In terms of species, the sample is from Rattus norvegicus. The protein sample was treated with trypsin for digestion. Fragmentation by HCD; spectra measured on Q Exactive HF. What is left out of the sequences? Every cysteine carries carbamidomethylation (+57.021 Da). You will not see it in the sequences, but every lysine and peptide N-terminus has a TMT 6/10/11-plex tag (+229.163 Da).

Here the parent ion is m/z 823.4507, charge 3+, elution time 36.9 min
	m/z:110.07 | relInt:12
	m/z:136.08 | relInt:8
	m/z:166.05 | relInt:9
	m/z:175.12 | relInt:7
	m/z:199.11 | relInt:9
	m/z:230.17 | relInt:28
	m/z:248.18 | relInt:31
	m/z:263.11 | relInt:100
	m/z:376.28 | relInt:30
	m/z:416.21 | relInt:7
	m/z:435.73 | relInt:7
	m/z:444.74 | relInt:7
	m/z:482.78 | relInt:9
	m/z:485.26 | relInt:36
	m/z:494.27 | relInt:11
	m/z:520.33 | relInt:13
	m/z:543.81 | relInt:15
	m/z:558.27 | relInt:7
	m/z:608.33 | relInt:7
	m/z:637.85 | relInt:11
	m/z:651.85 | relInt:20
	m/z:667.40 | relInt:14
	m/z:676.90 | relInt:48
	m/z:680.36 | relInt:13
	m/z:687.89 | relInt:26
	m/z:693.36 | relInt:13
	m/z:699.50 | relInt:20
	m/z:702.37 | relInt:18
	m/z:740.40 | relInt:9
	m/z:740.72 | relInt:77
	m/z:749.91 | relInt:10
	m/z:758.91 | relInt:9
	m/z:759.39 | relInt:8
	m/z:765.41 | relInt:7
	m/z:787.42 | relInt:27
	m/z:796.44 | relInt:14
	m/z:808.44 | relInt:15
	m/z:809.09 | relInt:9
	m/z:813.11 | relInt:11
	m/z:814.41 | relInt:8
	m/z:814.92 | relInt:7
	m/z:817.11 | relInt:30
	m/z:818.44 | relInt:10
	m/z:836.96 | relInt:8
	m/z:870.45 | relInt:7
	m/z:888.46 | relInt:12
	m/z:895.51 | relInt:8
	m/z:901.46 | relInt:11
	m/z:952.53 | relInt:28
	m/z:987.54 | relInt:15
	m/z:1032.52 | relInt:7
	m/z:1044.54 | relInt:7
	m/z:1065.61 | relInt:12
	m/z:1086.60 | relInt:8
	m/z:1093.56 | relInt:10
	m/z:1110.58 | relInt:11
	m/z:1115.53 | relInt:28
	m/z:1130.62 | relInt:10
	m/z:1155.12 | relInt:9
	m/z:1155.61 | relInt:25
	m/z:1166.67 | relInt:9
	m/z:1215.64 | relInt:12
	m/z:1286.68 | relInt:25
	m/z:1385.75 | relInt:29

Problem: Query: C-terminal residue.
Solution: Residue: lysine (K).

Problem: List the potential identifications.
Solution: FKDDSNHTIGVEFGSK, 0.99

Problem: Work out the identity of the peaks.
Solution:
ion	m/z
y1+ +K	376.28
y3+ +GS	520.33
y4+ +F	667.40
y5+ +E	796.44
y6+ +V	895.51
y7+ +G	952.53
y8+ +I	1065.61
y9+ +T	1166.67
b4++	482.78
b7++ +SNH	651.85
b8++ +T	702.37
b9++ +I	758.91
b10++ +G	787.42
b11++ +V	836.96
b8-H2O++	693.36
b9-H2O++	749.91
imm H	110.07
tag ion	230.17

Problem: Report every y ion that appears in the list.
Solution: y1, y3, y4, y5, y6, y7, y8 and y9.

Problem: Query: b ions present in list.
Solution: b4, b7, b8, b9, b10 and b11.

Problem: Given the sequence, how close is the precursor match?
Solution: Calculated m/z 823.4511 implies an error of -0.5 ppm.